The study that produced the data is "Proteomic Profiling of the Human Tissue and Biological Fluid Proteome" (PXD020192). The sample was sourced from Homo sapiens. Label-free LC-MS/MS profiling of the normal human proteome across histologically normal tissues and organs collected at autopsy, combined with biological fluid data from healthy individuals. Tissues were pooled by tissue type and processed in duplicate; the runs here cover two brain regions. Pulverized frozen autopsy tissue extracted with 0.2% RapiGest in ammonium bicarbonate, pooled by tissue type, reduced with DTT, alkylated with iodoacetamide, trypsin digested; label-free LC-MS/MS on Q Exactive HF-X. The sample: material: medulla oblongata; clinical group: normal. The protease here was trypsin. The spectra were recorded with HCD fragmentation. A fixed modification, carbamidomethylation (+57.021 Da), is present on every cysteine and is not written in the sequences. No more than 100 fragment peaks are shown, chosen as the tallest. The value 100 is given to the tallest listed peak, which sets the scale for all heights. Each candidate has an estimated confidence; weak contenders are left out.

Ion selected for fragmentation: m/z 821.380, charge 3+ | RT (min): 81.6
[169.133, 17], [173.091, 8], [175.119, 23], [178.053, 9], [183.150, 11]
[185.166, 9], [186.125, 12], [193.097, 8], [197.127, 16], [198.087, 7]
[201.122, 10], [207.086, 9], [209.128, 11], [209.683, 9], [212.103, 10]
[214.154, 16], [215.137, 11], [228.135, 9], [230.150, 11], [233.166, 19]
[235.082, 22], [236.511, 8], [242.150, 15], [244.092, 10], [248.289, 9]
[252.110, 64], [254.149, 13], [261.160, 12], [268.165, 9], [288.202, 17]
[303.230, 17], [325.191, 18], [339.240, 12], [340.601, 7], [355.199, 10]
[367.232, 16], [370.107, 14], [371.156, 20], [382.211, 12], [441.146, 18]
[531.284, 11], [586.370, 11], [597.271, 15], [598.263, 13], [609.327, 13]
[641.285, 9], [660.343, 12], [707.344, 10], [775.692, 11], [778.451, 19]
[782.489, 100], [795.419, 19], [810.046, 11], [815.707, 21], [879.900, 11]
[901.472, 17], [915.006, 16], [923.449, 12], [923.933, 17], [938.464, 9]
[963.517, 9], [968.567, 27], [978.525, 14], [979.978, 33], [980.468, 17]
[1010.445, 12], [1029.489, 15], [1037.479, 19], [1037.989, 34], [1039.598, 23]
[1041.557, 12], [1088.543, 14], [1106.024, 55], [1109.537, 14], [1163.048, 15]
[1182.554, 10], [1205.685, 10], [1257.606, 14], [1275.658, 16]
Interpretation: HNHDLSSYQDTIQQLENELR with a sodium ion in place of a proton (+21.982 Da); the site is not settled [90%]
Neutral mass: 2461.118 Da
Ion assignments:
- 175.12: y1
- 209.13: y3^2
- 235.08: b2-NH3
- 244.09: b4-NH3^2
- 252.11: b2
- 288.20: y2
- 371.16: b3-H2O
- 531.28: y4
- 660.34: y5
- 815.71: precursor-NH3^3
- 879.90: y14^2
- 901.47: y7
- 923.45: y15^2
- 979.98: y16^2
- 1037.48: y17^2
- 1037.99: y17^2+i
- 1106.02: y18^2
- 1163.05: y19^2